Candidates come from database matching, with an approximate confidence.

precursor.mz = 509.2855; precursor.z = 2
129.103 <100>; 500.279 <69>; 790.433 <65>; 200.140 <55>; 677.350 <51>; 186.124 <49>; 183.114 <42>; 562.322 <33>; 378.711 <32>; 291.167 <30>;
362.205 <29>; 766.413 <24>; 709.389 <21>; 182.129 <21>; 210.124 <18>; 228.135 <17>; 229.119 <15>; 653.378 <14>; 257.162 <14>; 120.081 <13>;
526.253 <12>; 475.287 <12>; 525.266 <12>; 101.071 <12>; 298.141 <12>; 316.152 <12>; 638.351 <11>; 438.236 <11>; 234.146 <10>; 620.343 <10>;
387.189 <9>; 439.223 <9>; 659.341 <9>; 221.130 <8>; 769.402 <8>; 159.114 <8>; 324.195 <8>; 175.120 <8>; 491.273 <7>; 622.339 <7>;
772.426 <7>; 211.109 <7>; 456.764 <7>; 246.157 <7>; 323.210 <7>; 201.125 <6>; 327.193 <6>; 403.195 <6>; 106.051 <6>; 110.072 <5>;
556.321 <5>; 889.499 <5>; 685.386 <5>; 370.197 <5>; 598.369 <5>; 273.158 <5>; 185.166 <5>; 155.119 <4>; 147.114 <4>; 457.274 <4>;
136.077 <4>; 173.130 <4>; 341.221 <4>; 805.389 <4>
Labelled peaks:
ion	m/z
a1	101.071
y1	106.051
internal-SL-CO	173.130
internal-SL-H2O	183.114
internal-GK	186.124
a2	200.140
internal-SL	201.125
b2-H2O	210.124
b2-NH3	211.109
b2	228.135
internal-LD	229.119
y2	234.146
internal-AGK	257.162
y3-H2O	273.158
y3	291.167
internal-LDS-H2O	298.141
internal-LDS	316.152
b3-H2O	323.210
b3-NH3	324.195
b3	341.221
y4	362.205
internal-DSLA	387.189
b4-H2O	438.236
b4-NH3	439.223
b9²⁺	456.764
y5	475.287
precursor-H2O²⁺	500.279
b5-H2O	525.266
b5-NH3	526.253
y6	562.322
b6-H2O	638.351
y7-H2O	659.341
y7	677.350
b7-H2O	709.389
b8-H2O	766.413
y8-H2O	772.426
y8	790.433
y9	889.499
Peptide candidates:
1) QVLDSLAGKS (confidence 99%)
Calculated monoisotopic mass: 1016.5502 Da | Mass error: +6.1 ppm | Bonds covered: 9 of 9

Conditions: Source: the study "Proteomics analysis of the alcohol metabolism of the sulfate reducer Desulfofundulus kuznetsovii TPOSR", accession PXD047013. The sample was prepared from Desulfofundulus sp. TPOSR. Experimental condition: strain: TPOSR (DSM 110707); genome: GCF_011393055.1; material: cells; treatment: methanol (20 mM) as electron donor; time: mid-exponential phase. The protein sample was treated with trypsin for digestion. Measured on Orbitrap Exploris 480 (HCD).